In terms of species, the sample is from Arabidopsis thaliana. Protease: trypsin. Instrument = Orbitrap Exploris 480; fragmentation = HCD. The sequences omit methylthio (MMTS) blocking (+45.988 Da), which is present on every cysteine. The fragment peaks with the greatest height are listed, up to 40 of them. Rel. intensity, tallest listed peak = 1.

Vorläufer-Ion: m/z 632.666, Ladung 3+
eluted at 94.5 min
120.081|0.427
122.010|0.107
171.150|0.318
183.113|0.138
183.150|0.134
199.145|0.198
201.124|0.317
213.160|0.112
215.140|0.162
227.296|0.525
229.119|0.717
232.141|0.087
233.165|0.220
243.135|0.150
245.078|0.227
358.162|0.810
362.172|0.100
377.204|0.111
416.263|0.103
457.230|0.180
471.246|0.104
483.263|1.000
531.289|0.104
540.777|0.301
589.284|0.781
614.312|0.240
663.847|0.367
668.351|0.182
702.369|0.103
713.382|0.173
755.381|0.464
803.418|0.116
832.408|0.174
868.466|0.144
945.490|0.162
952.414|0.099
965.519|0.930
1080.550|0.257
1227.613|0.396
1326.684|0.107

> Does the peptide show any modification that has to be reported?
No, there is none to report.

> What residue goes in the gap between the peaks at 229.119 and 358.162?
Peak-to-peak difference 129.043; matches glutamate (E), residue mass 129.043.

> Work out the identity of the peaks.
483.26 -> y8++; 965.52 -> y8+; 358.16 -> b3+; 229.12 -> b2+; 755.38 -> y6+; 120.08 -> Imm-F; 1227.61 -> y10+; 663.85 -> y11++; 171.15 -> internal-VV-CO; 201.12 -> a2+; 540.78 -> y9++; 1080.55 -> y9+; 614.31 -> y10++; 245.08 -> internal-DE; 199.15 -> internal-VV; 668.35 -> y5+; 457.23 -> internal-DEIV; 713.38 -> y12++; 215.14 -> internal-EI-CO; 243.14 -> internal-EI; 868.47 -> y7+; 213.16 -> internal-IV; 1326.68 -> y11+; 471.25 -> b4+; 531.29 -> y4+; 416.26 -> y3+; 362.17 -> internal-VFD

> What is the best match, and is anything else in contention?
LDEIVVFDPLSHDQLR [99%]

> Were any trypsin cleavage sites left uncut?
No.

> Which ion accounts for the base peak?
Ion y8++ is the peak at m/z 483.263: the last 8 residues (PLSHDQLR), charge 2+.

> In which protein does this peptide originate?
Chaperone protein ClpB1 (CLPB1, P42730), residues 759 to 774; it is shared, with other genes numbering 1.